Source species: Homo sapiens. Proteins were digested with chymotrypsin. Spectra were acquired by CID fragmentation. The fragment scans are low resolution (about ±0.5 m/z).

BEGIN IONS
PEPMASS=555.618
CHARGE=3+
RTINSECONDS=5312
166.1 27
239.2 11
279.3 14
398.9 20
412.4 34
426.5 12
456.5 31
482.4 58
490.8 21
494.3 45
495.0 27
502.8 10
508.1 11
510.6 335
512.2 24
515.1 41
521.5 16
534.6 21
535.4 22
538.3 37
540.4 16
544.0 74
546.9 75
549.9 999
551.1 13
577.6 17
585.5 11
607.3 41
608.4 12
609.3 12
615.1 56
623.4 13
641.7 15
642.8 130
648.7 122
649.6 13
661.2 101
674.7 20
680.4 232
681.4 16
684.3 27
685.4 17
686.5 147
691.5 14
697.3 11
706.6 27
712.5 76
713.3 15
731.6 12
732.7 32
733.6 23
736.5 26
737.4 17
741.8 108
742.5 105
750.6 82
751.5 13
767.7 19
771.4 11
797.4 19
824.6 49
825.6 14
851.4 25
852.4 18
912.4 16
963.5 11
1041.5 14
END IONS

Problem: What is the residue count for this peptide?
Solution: 14 residues in total.

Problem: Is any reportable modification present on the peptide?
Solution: No reportable modification.

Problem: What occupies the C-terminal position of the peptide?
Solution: Phenylalanine, written F.

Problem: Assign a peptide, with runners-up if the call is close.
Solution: QISKDELDELKEAF - near certain, 99%

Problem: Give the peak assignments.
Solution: 166.1 (y1+), 494.3 (y4+), 538.3 (y9-H2O++), 549.9 (precursor-H2O+++), 607.3 (y5+), 608.4 (y5+ iso1), 684.3 (b6-NH3+), 712.5 (y12++), 736.5 (y6+), 741.8 (b13-H2O++ or b13-NH3++), 750.6 (b13++), 851.4 (y7+)

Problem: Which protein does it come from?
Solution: Plastin-3 (PLS3, P13797), residues 8 to 21.

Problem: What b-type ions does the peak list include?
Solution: b13.

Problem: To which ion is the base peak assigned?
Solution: m/z 549.9, ion precursor-H2O+++, the whole peptide after loss of water.